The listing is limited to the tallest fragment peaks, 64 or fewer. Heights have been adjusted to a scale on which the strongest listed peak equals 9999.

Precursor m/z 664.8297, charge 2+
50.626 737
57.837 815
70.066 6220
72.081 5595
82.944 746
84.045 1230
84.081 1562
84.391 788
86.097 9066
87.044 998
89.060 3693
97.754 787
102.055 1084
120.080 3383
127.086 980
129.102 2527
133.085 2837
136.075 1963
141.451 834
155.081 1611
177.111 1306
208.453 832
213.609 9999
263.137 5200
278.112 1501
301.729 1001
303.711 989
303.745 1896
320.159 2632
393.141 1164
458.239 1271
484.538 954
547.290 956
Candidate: NYDYLIVGAGPF
ID confidence: moderate
Fragment assignments:
70.066 → immonium P
72.081 → immonium V
86.097 → immonium L/I
120.080 → immonium F
127.086 → internal GP-CO
136.075 → immonium Y
155.081 → internal GP
263.137 → y2
278.112 → b2
320.159 → y3
393.141 → b3
547.290 → y6

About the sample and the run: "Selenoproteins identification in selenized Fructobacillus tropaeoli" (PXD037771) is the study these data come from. The sample was prepared from Fructobacillus tropaeoli. The sample: strain: CRL 2034; material: cell-free extract; medium: MRSf; time: 24 h growth; extract: size-exclusion chromatography selenium peak fraction, trypsin digest. The digest was prepared with trypsin. These are HCD spectra acquired on Q Exactive HF.